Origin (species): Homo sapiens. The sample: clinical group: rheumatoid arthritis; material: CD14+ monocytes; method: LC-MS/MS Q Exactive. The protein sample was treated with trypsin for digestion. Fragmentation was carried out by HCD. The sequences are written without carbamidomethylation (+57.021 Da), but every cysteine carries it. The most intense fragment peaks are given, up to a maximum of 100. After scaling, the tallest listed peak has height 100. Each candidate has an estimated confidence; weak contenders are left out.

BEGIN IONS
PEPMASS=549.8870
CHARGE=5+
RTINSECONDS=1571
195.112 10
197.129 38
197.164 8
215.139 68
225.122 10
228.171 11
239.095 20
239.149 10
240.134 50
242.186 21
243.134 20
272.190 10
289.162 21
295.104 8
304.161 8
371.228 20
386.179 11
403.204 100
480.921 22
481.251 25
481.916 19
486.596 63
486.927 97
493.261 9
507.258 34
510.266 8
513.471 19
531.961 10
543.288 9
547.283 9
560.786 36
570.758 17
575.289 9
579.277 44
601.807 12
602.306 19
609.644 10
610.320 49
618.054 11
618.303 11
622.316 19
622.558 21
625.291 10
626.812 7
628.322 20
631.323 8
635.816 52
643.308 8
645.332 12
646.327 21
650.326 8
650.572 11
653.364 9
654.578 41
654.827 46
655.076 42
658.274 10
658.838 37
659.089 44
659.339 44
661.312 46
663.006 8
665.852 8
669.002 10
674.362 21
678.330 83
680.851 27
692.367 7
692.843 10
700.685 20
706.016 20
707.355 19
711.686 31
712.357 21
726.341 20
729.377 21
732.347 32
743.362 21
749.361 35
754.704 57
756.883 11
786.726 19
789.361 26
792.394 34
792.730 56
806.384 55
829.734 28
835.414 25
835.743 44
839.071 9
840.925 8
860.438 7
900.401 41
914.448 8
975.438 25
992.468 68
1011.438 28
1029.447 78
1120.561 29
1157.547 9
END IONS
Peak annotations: y2 (289.162), y3 (403.204), y5 (678.330), y6 (806.384), y7 (992.468), y8 (1120.561), y8^2+ (560.786), y9^2+ (610.320), y10^2+ (674.362), y13^2+ (860.438), y15^3+ (669.002), y16^3+ (711.686), y17^3+ (754.704), y18^3+ (792.394), y19^3+ (835.414), b2 (242.186), b3 (371.228), b10^2+ (635.816), y3-NH3 (386.179), y5-NH3 (661.312), y6-NH3 (789.361), y7-NH3 (975.438), y9-NH3^2+ (601.807), y10-NH3^2+ (665.852), b10-H2O^2+ (626.812), y18^3+ iso1 (792.730), y19^3+ iso1 (835.743)
Match: IKELEQEREDQKVKWQQFNNR (prob. 0.99)
Calculated mass: 2744.3994 Da
Error: -0.3 ppm
From protein: Survival of motor neuron-related-splicing factor 30 (SMNDC1, O75940)
Taxon: Homo sapiens
Observed mass: 2744.399 Da